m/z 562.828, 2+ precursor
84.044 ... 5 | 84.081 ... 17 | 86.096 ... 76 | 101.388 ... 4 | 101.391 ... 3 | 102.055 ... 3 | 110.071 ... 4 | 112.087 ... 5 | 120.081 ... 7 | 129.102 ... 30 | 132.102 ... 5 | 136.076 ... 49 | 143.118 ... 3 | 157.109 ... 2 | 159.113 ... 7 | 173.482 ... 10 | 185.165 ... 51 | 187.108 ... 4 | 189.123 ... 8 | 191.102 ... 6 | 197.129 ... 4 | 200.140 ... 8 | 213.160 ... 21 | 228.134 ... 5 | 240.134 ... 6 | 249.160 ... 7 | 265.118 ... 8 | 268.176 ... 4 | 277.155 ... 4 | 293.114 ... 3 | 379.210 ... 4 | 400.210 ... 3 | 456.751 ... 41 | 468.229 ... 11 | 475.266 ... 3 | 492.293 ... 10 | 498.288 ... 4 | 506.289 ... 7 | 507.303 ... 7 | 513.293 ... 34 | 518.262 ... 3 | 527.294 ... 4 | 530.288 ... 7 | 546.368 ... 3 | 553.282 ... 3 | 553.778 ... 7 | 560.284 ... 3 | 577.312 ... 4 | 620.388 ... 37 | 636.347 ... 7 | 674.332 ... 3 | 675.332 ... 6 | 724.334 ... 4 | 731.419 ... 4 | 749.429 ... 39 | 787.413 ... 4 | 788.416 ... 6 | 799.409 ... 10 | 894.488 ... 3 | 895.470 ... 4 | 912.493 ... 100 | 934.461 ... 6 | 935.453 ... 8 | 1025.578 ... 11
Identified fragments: y1 = 132.10, y2 = 189.12, y4 = 492.29, y5 = 620.39, y6 = 749.43, y7 = 912.49, y7++ = 456.75, y8 = 1025.58, y8++ = 513.29, b2 = 213.16, y4-NH3 = 475.27, y6-H2O = 731.42, y7-H2O = 894.49, y7-NH3 = 895.47, a2 = 185.17, int LY-CO = 249.16, int YE-CO = 265.12, int LY = 277.16, int YE = 293.11, int YEKR = 577.31, immonium E-H2O = 84.04, immonium K-NH3 = 84.08, immonium L/I = 86.10, immonium E = 102.06, immonium R-NH3 = 112.09, immonium F = 120.08, immonium Y = 136.08
Matches:
* VLYEKRFGL, probability 99%
Chemical formula: C54H85N13O13
Explained intensity: 72%
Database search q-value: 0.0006
Source protein: 1,25-dihydroxyvitamin D(3) 24-hydroxylase, mitochondrial (CYP24A1, Q07973)
Protein positions: 218-226
Organism: Homo sapiens
Neutral mass: 1123.641 Da
Order not shown by the fragments: R6-F7

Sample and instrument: This one is from Homo sapiens. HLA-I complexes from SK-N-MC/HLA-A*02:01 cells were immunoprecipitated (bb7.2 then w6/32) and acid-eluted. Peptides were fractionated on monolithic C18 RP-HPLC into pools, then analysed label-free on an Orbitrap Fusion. Conditions of this sample: run type: fraction series; strain: SK-N-MC expressing HLA-A*02:01; material: cells; health: Ewing sarcoma; treatment: interferon gamma; dose: 100 IU/mL; time: 24 h; extract: HLA class I peptides (bb7.2 immunoprecipitation); fraction: 2. Note that the peptides were measured with no protease digestion. Setup: Orbitrap Fusion, HCD.